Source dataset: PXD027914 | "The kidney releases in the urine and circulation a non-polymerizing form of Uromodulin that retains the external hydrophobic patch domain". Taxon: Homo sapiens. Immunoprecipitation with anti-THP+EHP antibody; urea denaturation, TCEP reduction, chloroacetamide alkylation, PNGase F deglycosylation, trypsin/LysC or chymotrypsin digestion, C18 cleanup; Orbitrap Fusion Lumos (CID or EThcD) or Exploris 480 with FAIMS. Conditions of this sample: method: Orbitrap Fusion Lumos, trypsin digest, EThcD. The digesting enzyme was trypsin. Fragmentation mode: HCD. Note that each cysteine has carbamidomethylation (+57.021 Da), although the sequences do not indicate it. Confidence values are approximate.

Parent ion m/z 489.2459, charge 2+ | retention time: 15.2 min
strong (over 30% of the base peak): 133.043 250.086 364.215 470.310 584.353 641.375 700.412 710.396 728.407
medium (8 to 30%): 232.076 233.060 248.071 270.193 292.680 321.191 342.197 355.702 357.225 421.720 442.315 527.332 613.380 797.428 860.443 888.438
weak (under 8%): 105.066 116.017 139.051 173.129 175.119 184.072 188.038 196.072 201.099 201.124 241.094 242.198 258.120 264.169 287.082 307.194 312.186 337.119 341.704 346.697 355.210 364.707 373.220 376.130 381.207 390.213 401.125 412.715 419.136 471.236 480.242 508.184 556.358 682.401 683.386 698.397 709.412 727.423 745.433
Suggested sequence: RISIGGGSCA (very strong, 99%)
Molecular formula: C38H68N14O14S | Theoretical neutral mass: 976.4760 Da | Backbone bonds with an ion: 8 of 9 | Observed mass: 976.477 Da | Termini: one end was not made by the enzyme | Order taken from the database: R1-I2
Fragment assignments:
* 728.41 = b8
* 133.04 = immonium C(cam)
* 641.38 = b7
* 250.09 = y2
* 710.40 = b8-H2O
* 700.41 = a8
* 470.31 = b4
* 584.35 = b6
* 527.33 = b5
* 355.70 = b8-H2O(2+)
* 442.32 = a4
* 232.08 = y2-H2O
* 321.19 = b7(2+)
* 888.44 = b9
* 357.23 = b3
* 292.68 = b6(2+)
* 248.07 = SC internal
* 270.19 = b2
* 613.38 = a7
* 860.44 = a9
* 337.12 = y3
* 364.71 = b8(2+)
* 508.18 = y6
* 264.17 = b5(2+)
* 480.24 = precursor-H2O(2+)
* 173.13 = IS-CO internal
* 242.20 = a2
* 556.36 = a6
* 201.12 = IS internal
* 312.19 = b7-H2O(2+)
* 376.13 = y4-H2O